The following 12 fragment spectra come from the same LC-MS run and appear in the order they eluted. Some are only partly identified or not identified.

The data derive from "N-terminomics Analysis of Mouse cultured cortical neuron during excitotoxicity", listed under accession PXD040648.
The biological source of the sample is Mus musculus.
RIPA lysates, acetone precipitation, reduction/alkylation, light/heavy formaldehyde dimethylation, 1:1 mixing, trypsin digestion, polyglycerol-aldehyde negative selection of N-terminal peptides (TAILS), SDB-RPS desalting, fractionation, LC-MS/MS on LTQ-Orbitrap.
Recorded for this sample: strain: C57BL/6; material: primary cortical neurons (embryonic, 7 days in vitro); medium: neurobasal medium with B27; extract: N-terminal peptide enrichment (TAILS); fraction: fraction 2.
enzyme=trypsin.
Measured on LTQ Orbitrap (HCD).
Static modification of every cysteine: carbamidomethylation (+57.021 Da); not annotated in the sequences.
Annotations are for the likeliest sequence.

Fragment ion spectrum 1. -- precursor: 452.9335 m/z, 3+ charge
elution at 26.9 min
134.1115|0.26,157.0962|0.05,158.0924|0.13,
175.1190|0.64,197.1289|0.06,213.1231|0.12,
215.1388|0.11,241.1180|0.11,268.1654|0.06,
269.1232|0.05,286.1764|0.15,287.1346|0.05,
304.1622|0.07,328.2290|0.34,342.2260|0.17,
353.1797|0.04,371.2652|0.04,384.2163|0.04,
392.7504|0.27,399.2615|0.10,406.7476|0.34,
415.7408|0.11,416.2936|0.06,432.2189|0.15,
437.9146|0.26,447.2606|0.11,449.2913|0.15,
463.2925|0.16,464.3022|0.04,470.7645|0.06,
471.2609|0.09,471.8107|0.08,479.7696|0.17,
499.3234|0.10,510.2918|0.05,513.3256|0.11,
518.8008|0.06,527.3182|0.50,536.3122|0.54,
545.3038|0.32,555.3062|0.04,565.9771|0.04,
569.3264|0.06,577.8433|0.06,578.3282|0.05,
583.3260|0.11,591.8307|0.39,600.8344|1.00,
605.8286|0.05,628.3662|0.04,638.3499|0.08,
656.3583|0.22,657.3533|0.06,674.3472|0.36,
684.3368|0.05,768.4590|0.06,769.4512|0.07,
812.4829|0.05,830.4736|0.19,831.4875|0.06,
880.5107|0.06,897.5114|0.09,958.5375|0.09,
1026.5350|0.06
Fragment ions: {"158.0924": "y1-NH3", "175.1190": "y1", "268.1654": "b2-H2O", "286.1764": "b2", "287.1346": "y2-NH3", "304.1622": "y2", "342.2260": "b5²⁺", "371.2652": "a3", "399.2615": "b3", "406.7476": "b6²⁺", "415.7408": "y6²⁺", "432.2189": "y3", "447.2606": "parent-NH3³⁺", "463.2925": "b7²⁺", "470.7645": "y7-H2O²⁺", "471.2609": "y7-NH3²⁺", "479.7696": "y7²⁺", "499.3234": "a4", "510.2918": "b4-NH3", "518.8008": "b8-NH3²⁺", "527.3182": "b4", "536.3122": "y8²⁺", "545.3038": "y4", "583.3260": "b9-NH3²⁺", "600.8344": "y9²⁺", "674.3472": "y5", "812.4829": "b6", "830.4736": "y6", "958.5375": "y7"}
Peptide call: K(+28.03)ELQK(+28.03)ELQER
Est. probability: 80%
Close rivals: (+28.03)-KELQK(+28.03)ELQER, 5%
The fragments leave the site open.
Species: Mus musculus

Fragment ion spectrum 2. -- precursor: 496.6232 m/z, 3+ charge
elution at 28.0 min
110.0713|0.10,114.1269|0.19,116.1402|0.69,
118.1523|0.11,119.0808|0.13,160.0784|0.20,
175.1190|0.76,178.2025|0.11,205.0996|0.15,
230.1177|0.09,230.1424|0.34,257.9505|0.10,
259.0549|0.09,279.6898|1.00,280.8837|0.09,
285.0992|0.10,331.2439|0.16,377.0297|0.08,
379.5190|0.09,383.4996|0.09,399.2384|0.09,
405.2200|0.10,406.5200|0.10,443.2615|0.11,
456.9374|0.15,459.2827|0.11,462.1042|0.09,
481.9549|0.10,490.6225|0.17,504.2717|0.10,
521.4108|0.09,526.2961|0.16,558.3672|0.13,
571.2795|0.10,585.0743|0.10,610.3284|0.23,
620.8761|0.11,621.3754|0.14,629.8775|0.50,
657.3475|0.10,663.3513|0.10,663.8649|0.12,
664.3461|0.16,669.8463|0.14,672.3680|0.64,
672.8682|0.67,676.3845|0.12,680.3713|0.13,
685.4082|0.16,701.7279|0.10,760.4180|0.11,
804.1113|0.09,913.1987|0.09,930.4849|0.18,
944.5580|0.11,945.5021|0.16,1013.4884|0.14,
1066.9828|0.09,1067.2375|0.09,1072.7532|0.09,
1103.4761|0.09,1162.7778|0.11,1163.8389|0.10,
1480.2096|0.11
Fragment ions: no ion series assigned
Peptide call: unidentified

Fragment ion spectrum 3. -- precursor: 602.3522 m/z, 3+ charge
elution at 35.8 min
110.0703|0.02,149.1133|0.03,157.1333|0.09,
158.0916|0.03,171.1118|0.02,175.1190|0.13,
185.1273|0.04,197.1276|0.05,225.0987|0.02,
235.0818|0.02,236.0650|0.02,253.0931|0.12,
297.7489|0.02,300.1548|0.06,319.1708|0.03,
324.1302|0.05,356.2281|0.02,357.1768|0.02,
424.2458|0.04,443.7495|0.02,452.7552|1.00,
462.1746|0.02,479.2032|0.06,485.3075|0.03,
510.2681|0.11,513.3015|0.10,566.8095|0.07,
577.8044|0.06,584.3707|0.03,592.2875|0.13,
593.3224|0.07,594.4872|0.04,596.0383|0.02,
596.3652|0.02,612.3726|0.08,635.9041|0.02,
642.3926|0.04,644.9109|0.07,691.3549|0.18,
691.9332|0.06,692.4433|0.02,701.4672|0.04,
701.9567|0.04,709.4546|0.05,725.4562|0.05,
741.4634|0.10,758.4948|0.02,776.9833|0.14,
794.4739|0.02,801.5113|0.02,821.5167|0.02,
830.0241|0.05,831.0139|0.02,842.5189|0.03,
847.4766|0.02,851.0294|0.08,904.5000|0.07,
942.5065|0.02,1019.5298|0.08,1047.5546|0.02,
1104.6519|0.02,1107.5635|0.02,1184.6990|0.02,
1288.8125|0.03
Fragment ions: {"110.0703": "imm. H", "157.1333": "y1-H2O", "225.0987": "a2", "235.0818": "b2-H2O", "253.0931": "b2", "324.1302": "b3", "642.3926": "y11²⁺", "691.9332": "y12²⁺", "692.4433": "y6-NH3", "709.4546": "y6", "741.4634": "y13²⁺", "776.9833": "y14²⁺", "1184.6990": "y10"}
Peptide call: DHAVVVGVYRPPPK(+28.03)SK(+28.03)
Est. probability: 40%

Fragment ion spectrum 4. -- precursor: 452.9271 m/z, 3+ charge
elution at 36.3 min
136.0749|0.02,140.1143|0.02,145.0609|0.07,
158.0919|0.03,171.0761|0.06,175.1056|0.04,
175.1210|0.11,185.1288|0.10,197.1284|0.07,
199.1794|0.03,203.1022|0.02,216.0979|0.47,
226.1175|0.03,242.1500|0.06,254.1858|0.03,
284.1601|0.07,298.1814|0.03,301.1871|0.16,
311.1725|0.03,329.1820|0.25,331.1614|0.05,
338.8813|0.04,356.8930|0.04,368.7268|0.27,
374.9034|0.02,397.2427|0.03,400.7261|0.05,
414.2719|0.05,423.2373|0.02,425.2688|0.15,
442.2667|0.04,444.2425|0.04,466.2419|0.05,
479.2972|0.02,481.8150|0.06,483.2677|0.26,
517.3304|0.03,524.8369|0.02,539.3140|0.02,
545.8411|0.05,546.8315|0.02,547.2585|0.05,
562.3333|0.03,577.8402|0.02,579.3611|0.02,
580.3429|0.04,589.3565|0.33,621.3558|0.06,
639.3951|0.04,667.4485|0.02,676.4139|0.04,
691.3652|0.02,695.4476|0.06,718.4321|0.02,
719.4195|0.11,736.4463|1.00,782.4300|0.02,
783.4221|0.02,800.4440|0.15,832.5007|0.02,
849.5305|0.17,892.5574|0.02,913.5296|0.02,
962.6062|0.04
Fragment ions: {"158.0919": "y1-NH3", "175.1056": "a2", "175.1210": "y1", "203.1022": "b2", "331.1614": "b4", "368.7268": "y6-CH4SO²⁺", "397.2427": "b8-NH3²⁺", "400.7261": "y6²⁺", "444.2425": "b5", "483.2677": "y4-CH4SO", "539.3140": "b6-H2O", "545.8411": "y10-CH4SO²⁺", "577.8402": "y10²⁺", "589.3565": "y11-CH4SO²⁺", "621.3558": "y11²⁺", "639.3951": "y5-CH4SO", "736.4463": "y6-CH4SO", "783.4221": "y6-NH3", "800.4440": "y6", "849.5305": "y7-CH4SO", "913.5296": "y7"}
Peptide call: (+28.03)-SSGALLPK(+28.03)PQM(+15.99)R
Est. probability: 40%

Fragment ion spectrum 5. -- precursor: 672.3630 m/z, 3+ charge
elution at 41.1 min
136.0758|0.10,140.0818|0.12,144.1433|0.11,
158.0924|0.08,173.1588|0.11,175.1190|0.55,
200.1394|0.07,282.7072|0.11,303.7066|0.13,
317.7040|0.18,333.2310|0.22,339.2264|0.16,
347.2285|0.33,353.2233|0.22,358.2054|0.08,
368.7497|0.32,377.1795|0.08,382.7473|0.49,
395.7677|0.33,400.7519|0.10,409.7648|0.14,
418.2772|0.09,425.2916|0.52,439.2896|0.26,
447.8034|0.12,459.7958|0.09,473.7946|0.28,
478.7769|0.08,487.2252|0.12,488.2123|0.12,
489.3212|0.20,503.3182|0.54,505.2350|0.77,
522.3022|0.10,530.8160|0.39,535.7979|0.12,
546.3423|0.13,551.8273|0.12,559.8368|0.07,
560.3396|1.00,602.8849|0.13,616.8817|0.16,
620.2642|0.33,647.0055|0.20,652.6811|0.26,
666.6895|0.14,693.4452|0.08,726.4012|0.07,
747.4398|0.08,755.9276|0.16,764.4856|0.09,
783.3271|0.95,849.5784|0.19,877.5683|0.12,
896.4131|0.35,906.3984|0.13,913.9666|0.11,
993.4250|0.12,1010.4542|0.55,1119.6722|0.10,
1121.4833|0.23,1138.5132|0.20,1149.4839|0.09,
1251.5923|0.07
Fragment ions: {"136.0758": "imm. Y", "158.0924": "y1-NH3", "175.1190": "y1", "282.7072": "b5²⁺", "377.1795": "y3", "382.7473": "b7²⁺", "439.2896": "b8²⁺", "487.2252": "y4-H2O", "488.2123": "y4-NH3", "503.3182": "b9²⁺", "505.2350": "y4", "551.8273": "b10-NH3²⁺", "560.3396": "b10²⁺", "616.8817": "b11²⁺", "620.2642": "y5", "666.6895": "parent-NH3³⁺", "693.4452": "b6", "755.9276": "b13²⁺", "764.4856": "b7", "783.3271": "y6", "849.5784": "a8", "877.5683": "b8", "896.4131": "y7", "913.9666": "y16²⁺", "993.4250": "y8-NH3", "1010.4542": "y8", "1119.6722": "b10", "1121.4833": "y9-NH3", "1138.5132": "y9", "1251.5923": "y10"}
Peptide call: (+32.06)-RASGK(+32.06)EALQNIYDQSDR
Est. probability: 90%
Mods: a deuterated dimethyl label on the N-terminus and a deuterated dimethyl label on K5 | Elemental formula: C84H131[2H]8N27O30 | Calculated monoisotopic mass: 2014.0683 Da | Bonds covered: 12 of 16 | Species: Mus musculus | Residues whose order the peaks leave open: A2-K5, S15-D16

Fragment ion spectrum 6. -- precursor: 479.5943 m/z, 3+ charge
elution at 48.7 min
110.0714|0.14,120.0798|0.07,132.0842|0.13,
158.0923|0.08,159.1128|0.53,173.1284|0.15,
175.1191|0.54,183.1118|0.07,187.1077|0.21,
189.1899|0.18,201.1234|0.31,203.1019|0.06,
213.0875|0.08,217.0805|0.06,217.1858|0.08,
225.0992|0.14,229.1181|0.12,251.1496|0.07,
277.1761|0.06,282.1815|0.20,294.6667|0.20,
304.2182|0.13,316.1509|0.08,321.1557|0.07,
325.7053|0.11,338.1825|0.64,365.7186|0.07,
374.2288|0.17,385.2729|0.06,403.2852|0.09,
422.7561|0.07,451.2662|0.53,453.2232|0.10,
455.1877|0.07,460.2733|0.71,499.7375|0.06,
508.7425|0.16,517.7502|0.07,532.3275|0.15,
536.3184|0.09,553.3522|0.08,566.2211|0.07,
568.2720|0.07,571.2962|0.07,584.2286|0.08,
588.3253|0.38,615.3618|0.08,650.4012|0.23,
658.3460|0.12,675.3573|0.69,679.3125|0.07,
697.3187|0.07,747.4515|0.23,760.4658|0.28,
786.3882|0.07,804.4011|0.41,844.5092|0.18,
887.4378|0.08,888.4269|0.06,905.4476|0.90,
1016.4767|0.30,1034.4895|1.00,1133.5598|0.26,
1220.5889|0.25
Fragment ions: {"110.0714": "imm. H", "158.0923": "y1-NH3", "159.1128": "int SV-CO", "173.1284": "int LS-CO", "175.1191": "y1", "183.1118": "int LS-H2O", "187.1077": "int SV", "189.1899": "a2", "201.1234": "int LS", "217.0805": "int ES", "217.1858": "b2", "225.0992": "int SH", "229.1181": "int VE", "251.1496": "int HI", "294.6667": "y4²⁺", "304.2182": "b3", "316.1509": "int SVE", "321.1557": "y2-NH3", "338.1825": "y2", "385.2729": "b4-H2O", "403.2852": "b4", "451.2662": "y3", "453.2232": "y7²⁺", "455.1877": "int TESH", "508.7425": "y8-H2O²⁺", "517.7502": "y8²⁺", "532.3275": "b5", "571.2962": "y4-NH3", "588.3253": "y4", "615.3618": "b6-H2O", "675.3573": "y5", "786.3882": "y6-H2O", "804.4011": "y6", "887.4378": "y7-H2O", "888.4269": "y7-NH3", "905.4476": "y7", "1016.4767": "y8-H2O", "1034.4895": "y8", "1133.5598": "y9", "1220.5889": "y10"}
Peptide call: (+32.06)-ALSVETESHIYR
Est. probability: 90%
Mods: a deuterated dimethyl label on the N-terminus | Elemental formula: C63H97[2H]4N17O21 | Calculated monoisotopic mass: 1435.7609 Da | Bonds covered: 10 of 11 | Species: Mus musculus | Residues whose order the peaks leave open: A1-L2

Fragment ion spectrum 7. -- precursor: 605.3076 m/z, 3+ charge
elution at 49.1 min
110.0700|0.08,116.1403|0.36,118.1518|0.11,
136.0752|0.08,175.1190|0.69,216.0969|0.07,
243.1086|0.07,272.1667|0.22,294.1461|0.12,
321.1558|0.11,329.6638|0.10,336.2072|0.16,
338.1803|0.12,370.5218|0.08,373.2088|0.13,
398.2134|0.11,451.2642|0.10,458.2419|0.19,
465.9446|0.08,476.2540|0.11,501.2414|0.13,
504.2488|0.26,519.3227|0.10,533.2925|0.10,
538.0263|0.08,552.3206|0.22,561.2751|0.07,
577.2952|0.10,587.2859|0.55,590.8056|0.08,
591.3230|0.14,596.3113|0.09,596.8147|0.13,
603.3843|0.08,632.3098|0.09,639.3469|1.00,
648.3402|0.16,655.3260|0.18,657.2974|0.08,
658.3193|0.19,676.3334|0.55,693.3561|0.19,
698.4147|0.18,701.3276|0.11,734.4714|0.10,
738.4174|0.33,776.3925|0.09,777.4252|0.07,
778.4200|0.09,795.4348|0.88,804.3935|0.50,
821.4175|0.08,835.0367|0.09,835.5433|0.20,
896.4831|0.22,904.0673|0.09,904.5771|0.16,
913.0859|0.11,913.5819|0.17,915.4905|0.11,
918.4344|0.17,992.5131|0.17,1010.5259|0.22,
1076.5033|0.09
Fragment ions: {"136.0752": "imm. Y", "175.1190": "y1", "216.0969": "int NT", "243.1086": "int QN", "294.1461": "b5-H2O²⁺", "321.1558": "y2-NH3", "329.6638": "b6-H2O²⁺", "338.1803": "y2", "373.2088": "b3", "451.2642": "y3", "476.2540": "a4", "501.2414": "b9-H2O²⁺", "504.2488": "b4", "587.2859": "b5-H2O", "596.3113": "y11-H2O²⁺", "596.8147": "y11-H2O²⁺ 13C", "639.3469": "y5", "648.3402": "a6", "658.3193": "b6-H2O", "676.3334": "b6", "738.4174": "y6", "776.3925": "a7", "777.4252": "y7-H2O", "795.4348": "y7", "804.3935": "b7", "896.4831": "y8", "918.4344": "b8", "992.5131": "y9-H2O", "1010.5259": "y9", "1076.5033": "b10"}
Peptide call: K(+28.03)DTMTAQNTGVSTLYR
Est. probability: 85%
Mods: dimethylation on K1 | Elemental formula: C76H128N22O27S | Calculated monoisotopic mass: 1812.9040 Da | Bonds covered: 11 of 15 | Species: Mus musculus | Residues whose order the peaks leave open: K1-T3, T5-A6, S12-T13

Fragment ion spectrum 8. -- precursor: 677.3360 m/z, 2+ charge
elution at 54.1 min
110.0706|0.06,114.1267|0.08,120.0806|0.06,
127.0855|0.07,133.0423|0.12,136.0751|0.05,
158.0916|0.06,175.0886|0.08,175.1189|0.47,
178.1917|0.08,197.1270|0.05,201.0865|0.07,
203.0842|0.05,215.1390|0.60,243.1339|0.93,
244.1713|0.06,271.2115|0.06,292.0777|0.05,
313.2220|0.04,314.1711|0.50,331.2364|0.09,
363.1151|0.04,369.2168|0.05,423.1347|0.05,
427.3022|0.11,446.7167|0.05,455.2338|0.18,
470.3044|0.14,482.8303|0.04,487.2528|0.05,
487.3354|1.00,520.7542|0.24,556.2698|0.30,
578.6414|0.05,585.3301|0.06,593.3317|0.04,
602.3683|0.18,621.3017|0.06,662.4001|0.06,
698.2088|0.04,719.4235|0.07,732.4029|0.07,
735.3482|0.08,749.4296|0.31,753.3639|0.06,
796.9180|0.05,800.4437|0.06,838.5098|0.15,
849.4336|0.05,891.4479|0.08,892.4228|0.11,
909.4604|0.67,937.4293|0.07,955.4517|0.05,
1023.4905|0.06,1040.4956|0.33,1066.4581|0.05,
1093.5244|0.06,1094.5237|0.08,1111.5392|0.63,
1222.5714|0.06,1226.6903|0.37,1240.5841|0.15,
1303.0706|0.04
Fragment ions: {"120.0806": "imm. F", "133.0423": "imm. C(cam)", "158.0916": "y1-NH3", "175.0886": "int AM-CO", "175.1189": "y1", "201.0865": "int EA", "203.0842": "int AM", "215.1390": "a2", "243.1339": "b2", "292.0777": "int MC", "313.2220": "int GVK(+28.03)", "314.1711": "b3", "363.1151": "int AMC", "423.1347": "int CFD", "446.7167": "y7-NH3²⁺", "455.2338": "y7²⁺", "470.3044": "y4-NH3", "487.3354": "y4", "520.7542": "y8²⁺", "556.2698": "y9²⁺", "585.3301": "y5-NH3", "732.4029": "y6-NH3", "749.4296": "y6", "891.4479": "y7-H2O", "909.4604": "y7", "1040.4956": "y8", "1093.5244": "y9-H2O", "1094.5237": "y9-H2O 13C", "1111.5392": "y9", "1222.5714": "y10-H2O", "1240.5841": "y10"}
Peptide call: LEAMCFDGVK(+28.03)R
Est. probability: 85%
Mods: dimethylation on K10 | Elemental formula: C58H96N16O17S2 | Calculated monoisotopic mass: 1352.6581 Da | Bonds covered: 7 of 10 | Residues whose order the peaks leave open: F6-D7, G8-K10

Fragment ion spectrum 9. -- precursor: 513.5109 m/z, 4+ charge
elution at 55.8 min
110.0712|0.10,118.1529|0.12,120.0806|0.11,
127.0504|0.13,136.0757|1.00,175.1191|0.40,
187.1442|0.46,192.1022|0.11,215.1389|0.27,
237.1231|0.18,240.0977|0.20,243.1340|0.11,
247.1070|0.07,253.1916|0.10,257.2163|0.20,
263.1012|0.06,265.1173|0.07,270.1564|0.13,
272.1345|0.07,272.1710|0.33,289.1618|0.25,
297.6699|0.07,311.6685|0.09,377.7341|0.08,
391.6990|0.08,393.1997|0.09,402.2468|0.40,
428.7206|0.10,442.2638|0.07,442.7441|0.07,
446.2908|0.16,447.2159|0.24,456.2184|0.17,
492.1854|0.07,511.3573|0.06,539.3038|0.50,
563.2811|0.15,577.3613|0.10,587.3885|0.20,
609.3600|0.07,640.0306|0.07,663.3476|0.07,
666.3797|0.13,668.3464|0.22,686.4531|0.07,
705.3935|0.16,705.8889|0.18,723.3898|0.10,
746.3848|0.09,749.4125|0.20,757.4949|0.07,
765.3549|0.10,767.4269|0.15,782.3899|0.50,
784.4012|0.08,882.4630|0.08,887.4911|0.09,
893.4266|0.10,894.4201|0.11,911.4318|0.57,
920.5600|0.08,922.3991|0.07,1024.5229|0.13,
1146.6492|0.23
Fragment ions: {"110.0712": "imm. H", "136.0757": "imm. Y", "175.1191": "y1", "187.1442": "int TL-CO", "215.1389": "int TL", "237.1231": "int TY-CO", "243.1340": "int LE", "247.1070": "int TY-H2O", "265.1173": "int TY", "270.1564": "y4²⁺", "272.1345": "y2-NH3", "289.1618": "y2", "391.6990": "y6²⁺", "402.2468": "y3", "442.2638": "b4", "447.2159": "y7-H2O²⁺", "456.2184": "y7²⁺", "539.3038": "y4", "563.2811": "y9²⁺", "668.3464": "y5", "782.3899": "y6", "893.4266": "y7-H2O", "911.4318": "y7", "1024.5229": "y8"}
Peptide call: GDLK(+28.03)YGTYTLENEHLNR
Est. probability: 80%

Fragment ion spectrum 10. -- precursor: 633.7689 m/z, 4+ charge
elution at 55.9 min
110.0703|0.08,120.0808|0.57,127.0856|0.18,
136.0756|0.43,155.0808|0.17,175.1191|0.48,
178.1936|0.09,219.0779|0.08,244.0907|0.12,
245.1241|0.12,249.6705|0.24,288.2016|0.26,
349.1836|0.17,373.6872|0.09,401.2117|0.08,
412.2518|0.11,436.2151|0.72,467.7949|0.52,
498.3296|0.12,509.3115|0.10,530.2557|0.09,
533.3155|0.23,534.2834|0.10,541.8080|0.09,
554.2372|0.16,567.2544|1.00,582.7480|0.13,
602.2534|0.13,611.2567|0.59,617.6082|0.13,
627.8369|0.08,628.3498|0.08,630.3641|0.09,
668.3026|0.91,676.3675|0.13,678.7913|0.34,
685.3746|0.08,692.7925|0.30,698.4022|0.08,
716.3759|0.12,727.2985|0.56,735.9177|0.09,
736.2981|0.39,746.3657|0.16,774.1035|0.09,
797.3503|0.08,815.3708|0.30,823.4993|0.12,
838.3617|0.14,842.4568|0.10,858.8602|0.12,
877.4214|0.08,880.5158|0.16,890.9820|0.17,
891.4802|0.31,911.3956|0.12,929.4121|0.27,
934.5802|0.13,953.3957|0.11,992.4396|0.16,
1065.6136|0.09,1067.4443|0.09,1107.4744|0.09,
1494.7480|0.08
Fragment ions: {"110.0703": "imm. H", "120.0808": "imm. F", "127.0856": "a2", "136.0756": "imm. Y", "155.0808": "b2", "175.1191": "y1", "219.0779": "int SM", "245.1241": "y2-NH3", "349.1836": "y3", "373.6872": "b8²⁺", "436.2151": "y4", "534.2834": "b6-H2O", "554.2372": "b11²⁺", "567.2544": "y5", "582.7480": "b12²⁺", "602.2534": "b13-H2O²⁺", "611.2567": "b13²⁺", "668.3026": "y6", "692.7925": "b14²⁺", "727.2985": "b15-H2O²⁺", "736.2981": "b15²⁺", "746.3657": "b8", "797.3503": "y7-H2O", "815.3708": "y7", "858.8602": "b17²⁺", "877.4214": "b9", "911.3956": "y8-H2O", "929.4121": "y8", "992.4396": "b10", "1107.4744": "b11"}
Peptide call: GPPSRGGHMDDGGYSMNFTMSSSR picked at isotope +1
Est. probability: 99%
Mods: none | Elemental formula: C102H155N33O37S3 | Calculated monoisotopic mass: 2530.0424 Da | Bonds covered: 16 of 23 | Species: Mus musculus | Residues whose order the peaks leave open: G1-P2, P3-H8

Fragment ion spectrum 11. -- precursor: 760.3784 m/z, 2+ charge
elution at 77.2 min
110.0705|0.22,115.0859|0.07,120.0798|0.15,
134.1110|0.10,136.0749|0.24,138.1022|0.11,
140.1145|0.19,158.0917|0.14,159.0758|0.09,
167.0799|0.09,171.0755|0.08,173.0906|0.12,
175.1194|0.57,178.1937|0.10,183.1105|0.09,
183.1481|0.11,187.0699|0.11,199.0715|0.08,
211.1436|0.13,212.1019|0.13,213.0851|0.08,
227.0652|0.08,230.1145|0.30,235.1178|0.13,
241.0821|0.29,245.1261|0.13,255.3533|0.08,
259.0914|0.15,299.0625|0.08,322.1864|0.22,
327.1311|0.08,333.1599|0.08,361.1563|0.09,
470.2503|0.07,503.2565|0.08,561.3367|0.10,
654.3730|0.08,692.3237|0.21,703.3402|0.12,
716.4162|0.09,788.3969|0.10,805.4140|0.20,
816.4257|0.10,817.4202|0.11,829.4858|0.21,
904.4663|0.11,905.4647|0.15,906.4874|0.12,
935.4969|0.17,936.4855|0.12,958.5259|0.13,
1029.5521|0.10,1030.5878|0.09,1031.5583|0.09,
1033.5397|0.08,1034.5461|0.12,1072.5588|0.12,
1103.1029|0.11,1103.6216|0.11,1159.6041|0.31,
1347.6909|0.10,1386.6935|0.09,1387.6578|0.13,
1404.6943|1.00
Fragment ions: {"158.0917": "y1-NH3", "173.0906": "b2", "175.1194": "y1", "212.1019": "b3-H2O", "230.1145": "b3", "245.1261": "y2-NH3", "333.1599": "a4", "361.1563": "b4", "716.4162": "y6", "829.4858": "y7", "958.5259": "y8", "1072.5588": "y9", "1159.6041": "y10", "1347.6909": "y12", "1386.6935": "y13-H2O", "1387.6578": "y13-NH3", "1404.6943": "y13"}
Peptide call: (+28.03)-SGGMSNELNNIISR
Est. probability: 90%
Mods: dimethylation on the N-terminus | Elemental formula: C61H106N20O23S | Calculated monoisotopic mass: 1518.7460 Da | Bonds covered: 9 of 13 | Species: Mus musculus | Residues whose order the peaks leave open: N9-S13

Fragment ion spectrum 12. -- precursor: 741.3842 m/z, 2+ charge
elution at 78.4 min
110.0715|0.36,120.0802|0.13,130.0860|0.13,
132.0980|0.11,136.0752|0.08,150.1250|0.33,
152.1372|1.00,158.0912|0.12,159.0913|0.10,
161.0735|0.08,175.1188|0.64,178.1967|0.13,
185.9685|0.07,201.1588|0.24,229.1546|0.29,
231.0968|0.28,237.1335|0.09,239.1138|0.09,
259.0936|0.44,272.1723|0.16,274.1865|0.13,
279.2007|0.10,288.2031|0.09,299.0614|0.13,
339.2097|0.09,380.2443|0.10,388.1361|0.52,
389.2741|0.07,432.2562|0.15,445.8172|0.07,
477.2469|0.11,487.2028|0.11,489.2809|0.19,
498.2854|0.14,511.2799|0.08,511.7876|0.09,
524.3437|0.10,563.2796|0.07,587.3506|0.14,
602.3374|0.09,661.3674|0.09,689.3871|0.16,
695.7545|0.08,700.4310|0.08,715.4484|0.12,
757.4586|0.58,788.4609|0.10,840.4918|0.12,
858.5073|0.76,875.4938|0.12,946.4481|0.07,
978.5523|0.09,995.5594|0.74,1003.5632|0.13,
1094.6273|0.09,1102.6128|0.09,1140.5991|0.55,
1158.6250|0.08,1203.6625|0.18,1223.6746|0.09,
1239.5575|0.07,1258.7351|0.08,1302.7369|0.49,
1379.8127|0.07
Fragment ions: no ion series assigned
Peptide call: unidentified